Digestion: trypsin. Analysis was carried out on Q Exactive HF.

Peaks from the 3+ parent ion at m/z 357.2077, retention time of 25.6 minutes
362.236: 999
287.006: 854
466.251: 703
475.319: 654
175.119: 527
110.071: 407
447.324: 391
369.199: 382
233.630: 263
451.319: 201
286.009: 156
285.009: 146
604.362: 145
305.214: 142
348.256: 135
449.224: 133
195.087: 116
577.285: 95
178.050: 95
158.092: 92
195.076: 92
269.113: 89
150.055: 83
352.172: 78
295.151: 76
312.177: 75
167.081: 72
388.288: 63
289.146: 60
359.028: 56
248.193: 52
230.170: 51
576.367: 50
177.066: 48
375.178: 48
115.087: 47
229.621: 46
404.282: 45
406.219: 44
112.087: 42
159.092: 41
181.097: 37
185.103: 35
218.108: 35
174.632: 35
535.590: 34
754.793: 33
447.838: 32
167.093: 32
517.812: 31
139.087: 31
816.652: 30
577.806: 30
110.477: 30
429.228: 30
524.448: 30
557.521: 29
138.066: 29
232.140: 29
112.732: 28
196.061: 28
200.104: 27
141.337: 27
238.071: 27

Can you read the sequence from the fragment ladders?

The precursor sits at m/z 357.2077 with charge 3+, so the neutral mass is 1068.601 Da.

y ladder, read from the C-terminal end, beginning with water plus a proton (19.018):
y1 175.119: +156.101 = R
y2 312.177: +137.058 = H
y3 369.199: +57.022 = G
y4 466.251: +97.052 = P
What remains between the final y ion and the whole peptide (MH+)? 603.36 = maybe L/I + W, after taking off the terminal +304.21; order not shown

The b ions, taken from the N-terminus, build up from a proton (1.007):
b1 362.236: +361.229 = G with the terminal +304.21
b2 475.319: +113.083 = L/I
b3 604.362: +129.043 = E

Peptide: (tmtpro)-GLEPGHR | calculated mass: 1068.600 Da. Telling L from I takes more than these masses.

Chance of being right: 99%
Assignments: {"immonium H": 110.07, "immonium R-NH3": 112.09, "y_1-NH3": 158.09, "GH-CO internal": 167.09, "y_1": 175.12, "y_3^2": 185.10, "GH internal": 195.09, "y_4^2": 233.63, "y_5-H2O^2": 289.15, "y_2-NH3": 295.15, "cleaved tag": 305.21, "y_2": 312.18, "y_3-NH3": 352.17, "b_1": 362.24, "y_3": 369.20, "a_2": 447.32, "y_4-NH3": 449.22, "y_4": 466.25, "b_2": 475.32, "a_3": 576.37, "y_5-H2O": 577.29, "b_3": 604.36}